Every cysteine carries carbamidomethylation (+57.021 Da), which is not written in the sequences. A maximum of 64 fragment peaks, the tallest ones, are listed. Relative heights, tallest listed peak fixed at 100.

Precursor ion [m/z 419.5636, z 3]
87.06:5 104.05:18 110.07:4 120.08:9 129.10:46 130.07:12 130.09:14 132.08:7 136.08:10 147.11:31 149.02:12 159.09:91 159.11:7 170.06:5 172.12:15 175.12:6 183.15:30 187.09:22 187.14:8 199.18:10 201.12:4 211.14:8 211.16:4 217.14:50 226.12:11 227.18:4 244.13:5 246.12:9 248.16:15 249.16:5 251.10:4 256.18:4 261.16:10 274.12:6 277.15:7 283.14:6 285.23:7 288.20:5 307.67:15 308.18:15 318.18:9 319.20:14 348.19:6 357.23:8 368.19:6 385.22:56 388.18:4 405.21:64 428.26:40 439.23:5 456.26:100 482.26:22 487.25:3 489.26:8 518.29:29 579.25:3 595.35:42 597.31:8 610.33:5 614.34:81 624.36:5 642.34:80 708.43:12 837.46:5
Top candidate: RVEAWPISGNK (prob. 99%)
Modifications: none | Formula: C56H89N17O16 | Calculated mass: 1255.6673 Da | Cleavages seen: 9 of 10 | Precursor neutral mass: 1255.669 Da | Order taken from the database: R1-V2
Peaks accounted for: 87.06 (immonium N) | 129.10 (y1-H2O) | 130.09 (y1-NH3) | 147.11 (y1) | 159.09 (immonium W) | 183.15 (int. PI-CO) | 201.12 (int. IS) | 211.14 (int. PI) | 244.13 (y2-NH3) | 256.18 (b2) | 261.16 (y2) | 308.18 (y6²⁺) | 318.18 (y3) | 357.23 (a3) | 368.19 (b3-NH3) | 385.22 (b3) | 388.18 (y4-NH3) | 405.21 (y4) | 428.26 (a4) | 439.23 (b4-NH3) | 456.26 (b4) | 518.29 (y5) | 614.34 (a5) | 642.34 (b5)
Another precursor seems to contribute: MIIYATK (2+, m/z 420.24): 248.16 (y2) | 319.20 (y3) | 482.26 (y4) | 595.35 (y5) | 708.43 (y6)

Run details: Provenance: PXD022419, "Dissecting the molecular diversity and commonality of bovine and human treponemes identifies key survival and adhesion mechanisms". The sample: organism: Treponema phagedenis; material: cell pellet. Cleaved with trypsin. The instrument used was Q Exactive.